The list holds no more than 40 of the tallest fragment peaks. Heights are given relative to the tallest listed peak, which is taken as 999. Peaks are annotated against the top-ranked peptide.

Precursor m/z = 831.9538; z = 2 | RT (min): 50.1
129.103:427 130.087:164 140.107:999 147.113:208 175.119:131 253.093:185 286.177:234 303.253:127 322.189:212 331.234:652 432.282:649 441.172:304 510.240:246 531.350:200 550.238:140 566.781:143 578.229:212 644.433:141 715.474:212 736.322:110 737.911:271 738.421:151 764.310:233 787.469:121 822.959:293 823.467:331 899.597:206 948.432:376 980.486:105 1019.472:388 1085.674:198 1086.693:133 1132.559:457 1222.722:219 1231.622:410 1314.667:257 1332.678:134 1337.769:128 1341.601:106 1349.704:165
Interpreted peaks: y1 = 147.113, y2 = 331.234, y3 = 432.282, y4 = 531.350, y5 = 644.433, y6 = 715.474, y7 = 899.597, y8 = 1085.674, y9 = 1222.722, y10 = 1337.769, y11(2+) = 737.911, b4 = 441.172, b5 = 578.229, b6 = 764.310, b7 = 948.432, b8 = 1019.472, b8(2+) = 510.240, b9 = 1132.559, b9(2+) = 566.781, b10 = 1231.622, b11 = 1332.678, y1-18 = 129.103, y1-17 = 130.087, b11-18 = 1314.667, a5 = 550.238, a6 = 736.322, int(HD) = 253.093, int(TK(prop)) = 286.177
Best hit: STHDHWK(prop)ALVTK(prop)K [90%]
Explained intensity: 72%; Backbone bonds with an ion: 11 of 12; From protein: Inorganic pyrophosphatase (PPA1, Q15181); Neutral mass: 1661.893 Da

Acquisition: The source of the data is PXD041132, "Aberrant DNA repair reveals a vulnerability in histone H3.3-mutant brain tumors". Sample source (organism): Homo sapiens. Recorded for this sample: strain: U2OS; material: cells (histone gel bands from total extract). Digestion protease: trypsin. Mass spectrometer: Q Exactive HF. Fragmentation method: HCD.